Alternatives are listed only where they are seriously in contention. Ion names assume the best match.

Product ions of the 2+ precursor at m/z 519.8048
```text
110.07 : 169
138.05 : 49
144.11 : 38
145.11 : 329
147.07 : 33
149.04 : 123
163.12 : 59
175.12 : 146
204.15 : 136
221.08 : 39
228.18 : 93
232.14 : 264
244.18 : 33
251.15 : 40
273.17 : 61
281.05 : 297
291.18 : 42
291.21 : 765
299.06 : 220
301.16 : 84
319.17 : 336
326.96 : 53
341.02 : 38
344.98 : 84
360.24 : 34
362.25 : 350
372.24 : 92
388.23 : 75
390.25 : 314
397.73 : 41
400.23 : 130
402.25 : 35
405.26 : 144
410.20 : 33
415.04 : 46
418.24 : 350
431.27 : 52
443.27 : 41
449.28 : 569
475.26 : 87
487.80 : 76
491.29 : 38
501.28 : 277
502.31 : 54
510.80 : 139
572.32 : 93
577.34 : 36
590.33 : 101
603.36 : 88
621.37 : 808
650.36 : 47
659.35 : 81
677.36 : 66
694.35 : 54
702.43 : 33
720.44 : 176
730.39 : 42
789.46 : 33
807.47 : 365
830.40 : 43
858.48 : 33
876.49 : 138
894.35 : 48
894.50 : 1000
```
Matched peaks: y_5 621.37, y_1 291.21, y_3 449.28, y_7 807.47, b_3 418.24, y_2 362.25, b_2 319.17, whole tag 145.11, a_3 390.25, b_4-18 501.28, b_1 232.14, y_6 720.44, precursor-18(2+) 510.80, a_1 204.15, b_3-18 400.23, b_5 590.33, b_5-18 572.32, y_5-18 603.36, b_2-18 301.16, b_6-18 659.35, b_6 677.36, y_4-18 502.31, y_3-18 431.27, a_2 291.18, b_7-18 730.39, y_7-18 789.46
Potential peptides:
1) [iTRAQ4plex]-SSVTASAK[iTRAQ4plex]: 99%
Elemental formula: C38[13C]6H79N11[15N]2O15; Monoisotopic mass: 1037.5961 Da; Matched intensity: 62%; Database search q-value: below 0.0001; Source protein: Fascin-3 (Fscn3, Q9QXW4); Position in protein: 35-42; Protein's organism: Mus musculus; Stretches of unproven order: T4-A5

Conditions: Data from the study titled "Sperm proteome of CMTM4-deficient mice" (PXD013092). Biological source: Mus musculus. Sample details: material: sperm; itraq mix: Cmtm4 knockout and wild type. Protease for the digest: trypsin. Spectrometer: Q Exactive.